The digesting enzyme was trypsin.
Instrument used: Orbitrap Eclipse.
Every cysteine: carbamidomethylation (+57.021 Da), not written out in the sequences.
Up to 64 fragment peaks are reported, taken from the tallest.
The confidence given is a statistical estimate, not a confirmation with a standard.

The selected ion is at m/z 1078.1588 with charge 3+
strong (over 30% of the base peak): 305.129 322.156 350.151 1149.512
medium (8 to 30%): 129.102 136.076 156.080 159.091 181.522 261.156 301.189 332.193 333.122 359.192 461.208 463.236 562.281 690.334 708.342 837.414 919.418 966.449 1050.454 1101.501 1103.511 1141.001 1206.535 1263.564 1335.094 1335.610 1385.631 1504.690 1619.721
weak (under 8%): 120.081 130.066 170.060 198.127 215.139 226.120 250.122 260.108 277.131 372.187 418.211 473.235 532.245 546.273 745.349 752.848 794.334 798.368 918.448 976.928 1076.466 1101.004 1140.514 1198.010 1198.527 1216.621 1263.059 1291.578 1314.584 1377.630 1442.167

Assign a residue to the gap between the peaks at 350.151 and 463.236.
The gap equals 113.085 and corresponds to leucine or isoleucine (L/I), which has a residue mass of 113.084.

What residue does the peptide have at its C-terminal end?
Lysine, written K.

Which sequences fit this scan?
WYITSGLNPTFDAFDCQLHEFQTEANK [near certain, 99%]

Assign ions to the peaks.
261.16: y2; 332.19: y3; 562.28: y5; 690.33: y6; 837.41: y7; 966.45: y8; 1103.51: y9; 1504.69: y12; 752.85: y12++; 1619.72: y13; 919.42: y15++; 976.93: y16++; 1050.45: y17++; 1101.00: y18++; 1149.51: y19++; 1206.54: y20++; 1263.06: y21++; 1291.58: y22++; 1335.09: y23++; 1385.63: y24++; 1442.17: y25++; 350.15: b2; 463.24: b3; 708.34: b6; 1198.53: b20++; 129.10: y1-H2O; 1140.51: y19-H2O++; 1141.00: y19-NH3++; 1198.01: y20-NH3++; 546.27: b4-H2O; 918.45: b8-NH3; 1377.63: b12-H2O; 1263.56: b21-NH3++; 322.16: a2; 215.14: internal IT; 359.19: internal ITSG; 372.19: internal SGLN; 120.08: imm(F); 136.08: imm(Y); 159.09: imm(W); 1101.50: y18++ 13C

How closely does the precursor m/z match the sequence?
-1.9 ppm, based on a calculated m/z of 1078.1609.

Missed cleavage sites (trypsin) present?
Missed cleavages: none.

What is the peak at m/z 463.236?
Ion b3 is the peak at m/z 463.236: the first 3 residues (WYI), charge 1+.

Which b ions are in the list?
b2, b3, b6 and b20.